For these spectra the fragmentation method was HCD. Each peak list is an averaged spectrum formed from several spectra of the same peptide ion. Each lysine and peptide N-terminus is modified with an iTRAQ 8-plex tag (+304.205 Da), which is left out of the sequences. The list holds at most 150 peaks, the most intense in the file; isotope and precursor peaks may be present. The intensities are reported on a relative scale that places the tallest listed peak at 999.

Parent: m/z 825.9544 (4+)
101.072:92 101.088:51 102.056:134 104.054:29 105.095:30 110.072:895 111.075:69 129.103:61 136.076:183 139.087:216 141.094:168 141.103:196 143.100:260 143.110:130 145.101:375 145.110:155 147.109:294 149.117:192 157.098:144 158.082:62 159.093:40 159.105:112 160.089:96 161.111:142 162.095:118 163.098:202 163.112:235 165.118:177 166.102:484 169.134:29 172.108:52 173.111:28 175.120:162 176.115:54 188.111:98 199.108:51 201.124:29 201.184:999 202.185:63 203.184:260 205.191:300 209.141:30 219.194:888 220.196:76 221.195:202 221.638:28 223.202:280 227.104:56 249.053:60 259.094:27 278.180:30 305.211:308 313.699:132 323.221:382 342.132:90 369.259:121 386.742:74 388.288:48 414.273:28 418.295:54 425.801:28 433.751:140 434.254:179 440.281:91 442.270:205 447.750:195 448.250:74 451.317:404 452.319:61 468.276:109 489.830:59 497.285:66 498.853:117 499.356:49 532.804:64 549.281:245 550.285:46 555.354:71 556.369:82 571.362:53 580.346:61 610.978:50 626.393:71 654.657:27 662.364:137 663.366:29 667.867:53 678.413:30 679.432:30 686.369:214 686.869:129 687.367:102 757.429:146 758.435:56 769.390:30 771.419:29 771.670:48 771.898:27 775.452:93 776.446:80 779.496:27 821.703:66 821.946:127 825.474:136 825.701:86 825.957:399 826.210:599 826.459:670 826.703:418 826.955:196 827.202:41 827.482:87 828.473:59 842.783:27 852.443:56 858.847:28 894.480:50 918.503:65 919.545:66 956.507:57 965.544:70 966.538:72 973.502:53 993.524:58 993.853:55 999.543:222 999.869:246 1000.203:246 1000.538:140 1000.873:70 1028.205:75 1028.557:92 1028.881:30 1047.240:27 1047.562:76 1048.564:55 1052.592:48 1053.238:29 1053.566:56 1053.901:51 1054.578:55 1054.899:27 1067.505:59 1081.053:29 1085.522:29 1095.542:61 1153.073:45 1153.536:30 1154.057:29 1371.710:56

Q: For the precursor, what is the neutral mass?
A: (m/z − 1.00728) × 4 = 3299.788 Da.

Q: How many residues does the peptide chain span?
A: Its length is 20 residues.

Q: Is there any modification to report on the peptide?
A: None.

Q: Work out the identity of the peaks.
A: 451.32 (y_1+); 498.85 (y_3++); 556.37 (y_4++); 965.54 (y_11++); 842.78 (y_16+++); 956.51 (y_19+++); 434.25 (b_1+); 549.28 (b_2+); 662.36 (b_3+); 775.45 (b_4+); 1371.71 (b_9+); 686.37 (b_9++); 610.98 (b_13+++); 654.66 (b_14+++); 1095.54 (b_16++); 757.43 (b_4-H2O+); 821.70 (p-NH3++++); 825.96 (p++++); 776.45 (internal-DDLK); 101.07 (immonium Q); 102.06 (immonium E); 104.05 (immonium M); 110.07 (immonium H); 305.21 (whole tag); 111.08 (immonium H isotope); 452.32 (y_1+ isotope); 499.36 (y_3++ isotope); 550.29 (b_2+ isotope); 663.37 (b_3+ isotope); 686.87 (b_9++ isotope); 687.37 (b_9++ 2nd isotope); 758.44 (b_4-H2O+ isotope); 821.95 (p-NH3++++ isotope); 826.21 (p++++ isotope); 826.46 (p++++ 2nd isotope); 826.70 (p++++ 3rd isotope)

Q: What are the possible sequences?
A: EDLIPMRPDHGHQMLDDLKK
Estimated confidence: confident

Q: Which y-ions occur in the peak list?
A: y1, y3, y4, y11, y16 and y19.

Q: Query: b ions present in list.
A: b1, b2, b3, b4, b9, b13, b14 and b16.